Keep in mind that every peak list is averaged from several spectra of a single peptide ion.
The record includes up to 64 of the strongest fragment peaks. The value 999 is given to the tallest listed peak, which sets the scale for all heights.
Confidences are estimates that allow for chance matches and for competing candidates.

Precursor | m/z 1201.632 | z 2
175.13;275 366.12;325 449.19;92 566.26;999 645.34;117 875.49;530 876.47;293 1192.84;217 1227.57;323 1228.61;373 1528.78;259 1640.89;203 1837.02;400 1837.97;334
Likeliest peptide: LSLHDPVLPLNIEAQSNDDAIK
Chance of being right: 0.60
Could also be: none
Interpreted peaks: 566.26: b5, 645.34: b6-H2O, 875.49: b8, 876.47: b8 isotope, 1192.84: precursor-H2O 2+, 1640.89: y15 or b15, 1837.02: y17, 1837.97: y17 isotope

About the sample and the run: Organism of origin: Zea mays. Which fragmentation method? HCD. Low-resolution MS/MS; allow 0.5 m/z on fragment masses.